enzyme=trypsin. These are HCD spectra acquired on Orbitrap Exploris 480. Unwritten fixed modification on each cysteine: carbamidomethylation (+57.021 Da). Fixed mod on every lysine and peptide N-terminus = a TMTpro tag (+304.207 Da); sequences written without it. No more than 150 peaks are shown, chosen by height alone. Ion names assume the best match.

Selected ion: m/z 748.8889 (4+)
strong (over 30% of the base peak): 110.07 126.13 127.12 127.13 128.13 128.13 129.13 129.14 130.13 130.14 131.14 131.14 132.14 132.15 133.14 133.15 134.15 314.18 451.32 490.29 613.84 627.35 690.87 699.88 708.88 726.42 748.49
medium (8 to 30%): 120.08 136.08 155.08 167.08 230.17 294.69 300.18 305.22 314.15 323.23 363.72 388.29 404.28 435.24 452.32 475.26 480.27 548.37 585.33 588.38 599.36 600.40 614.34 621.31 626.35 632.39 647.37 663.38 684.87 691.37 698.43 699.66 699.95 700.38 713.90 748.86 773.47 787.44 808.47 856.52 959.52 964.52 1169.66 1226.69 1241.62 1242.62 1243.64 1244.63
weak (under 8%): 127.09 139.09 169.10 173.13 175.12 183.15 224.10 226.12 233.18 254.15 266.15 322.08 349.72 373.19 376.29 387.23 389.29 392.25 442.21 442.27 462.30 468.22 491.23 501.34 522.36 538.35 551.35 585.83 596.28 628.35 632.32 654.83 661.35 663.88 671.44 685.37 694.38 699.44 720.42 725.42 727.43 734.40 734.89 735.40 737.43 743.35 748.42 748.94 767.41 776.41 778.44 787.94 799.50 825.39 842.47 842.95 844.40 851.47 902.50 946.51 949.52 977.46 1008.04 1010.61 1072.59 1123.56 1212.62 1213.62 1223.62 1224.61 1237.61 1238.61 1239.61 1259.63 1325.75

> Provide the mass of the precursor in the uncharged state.
Evaluating 4 × (m/z − 1.00728) gives 2991.526 Da.

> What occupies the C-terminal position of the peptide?
K (lysine).

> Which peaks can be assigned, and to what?
451.32,y1
588.38,y2
294.69,y2^2
387.23,y5^2
902.50,y6
959.52,y7
480.27,y7^2
1169.66,y9
585.33,y9^2
1226.69,y10
613.84,y10^2
1325.75,y11
663.38,y11^2
713.90,y12^2
787.44,y13^2
851.47,y14^2
490.29,b2
627.35,b3
314.18,b3^2
726.42,b4
363.72,b4^2
698.43,y4-H2O
778.44,y13-H2O^2
842.95,y14-NH3^2
964.52,y16-H2O^2
1008.04,y17-H3PO4^2
949.52,b7-H3PO4
475.26,b7-H3PO4^2
661.35,b10-H3PO4^2
734.89,b11-H3PO4^2
825.39,b12-H2O^2
462.30,a2
599.36,a3
127.09,internal PG-CO
155.08,internal PG
254.15,internal VPG
322.08,internal PGS(ph)
373.19,internal PFQ
110.07,H immonium
120.08,F immonium
305.22,whole tag
126.13,tag reporter
127.12,tag reporter
127.13,tag reporter
128.13,tag reporter
128.13,tag reporter
129.13,tag reporter
129.14,tag reporter
130.13,tag reporter
130.14,tag reporter
131.14,tag reporter
131.14,tag reporter
132.14,tag reporter
132.15,tag reporter
133.14,tag reporter
133.15,tag reporter
134.15,tag reporter
452.32,y1 isotope
585.83,y9^2 isotope
614.34,y10^2 isotope
628.35,b3 isotope
663.88,y11^2 isotope
727.43,b4 isotope
787.94,y13^2 isotope

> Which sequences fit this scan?
#1 GQHVPGS(ph)PFQFTVGPLGEGGAHK - 0.99

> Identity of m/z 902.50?
The ion y6 gives the peak at m/z 902.50; it corresponds to the last 6 residues (EGGAHK), charge 1+.

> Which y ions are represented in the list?
y1, y2, y5, y6, y7, y9, y10, y11, y12, y13 and y14.